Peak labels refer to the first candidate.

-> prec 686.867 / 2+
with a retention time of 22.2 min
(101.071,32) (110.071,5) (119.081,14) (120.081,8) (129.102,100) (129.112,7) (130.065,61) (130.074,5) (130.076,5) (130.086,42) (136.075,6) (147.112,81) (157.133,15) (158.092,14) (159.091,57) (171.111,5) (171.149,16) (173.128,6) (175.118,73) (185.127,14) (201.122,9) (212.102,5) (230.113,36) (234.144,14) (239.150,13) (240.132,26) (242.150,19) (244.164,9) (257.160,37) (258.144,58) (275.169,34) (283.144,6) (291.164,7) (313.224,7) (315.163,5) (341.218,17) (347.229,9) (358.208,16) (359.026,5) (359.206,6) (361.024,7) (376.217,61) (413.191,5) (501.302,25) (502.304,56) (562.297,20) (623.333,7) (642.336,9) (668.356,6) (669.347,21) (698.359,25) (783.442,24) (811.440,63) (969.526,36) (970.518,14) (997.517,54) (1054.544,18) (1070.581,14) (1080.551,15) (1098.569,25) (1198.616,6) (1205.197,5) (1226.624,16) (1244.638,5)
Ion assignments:
y1: 147.112
y2: 275.169
y3: 376.217
y4: 562.297
b2: 185.127
b6: 698.359
b7: 811.440
b8: 997.517
b9: 1098.569
b10: 1226.624
y1-H2O: 129.102
y1-NH3: 130.086
y2-H2O: 257.160
y2-NH3: 258.144
y3-H2O: 358.208
b9-H2O: 1080.551
a2: 157.133
a7: 783.442
a8: 969.526
int TQ-H2O: 212.102
int TQ: 230.113
int QL: 242.150
immonium Q: 101.071
immonium R: 129.112
immonium W: 159.091
Plausible peptides:
  IADRNQLWTQK - high, 99%
PTMs: none | Elemental formula: C60H97N19O18 | Backbone bonds with an ion: 6 of 10 | Protein: Proteasome subunit alpha type (PCOR1329_LOCUS82434, A0ABN9Y4F4) | Observed mass: 1371.719 Da | Stretches of unproven order: I1-A2, D3-Q6

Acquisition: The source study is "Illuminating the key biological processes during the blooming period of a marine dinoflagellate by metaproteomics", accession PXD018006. Sample origin: Prorocentrum donghaiense. The sample: material: cells (field phytoplankton); setting: coastal sea, dinoflagellate bloom area; extract: tryptic peptides, high-pH reversed-phase fraction. Enzyme: trypsin. Acquisition details: instrument Q Exactive HF, fragmentation HCD.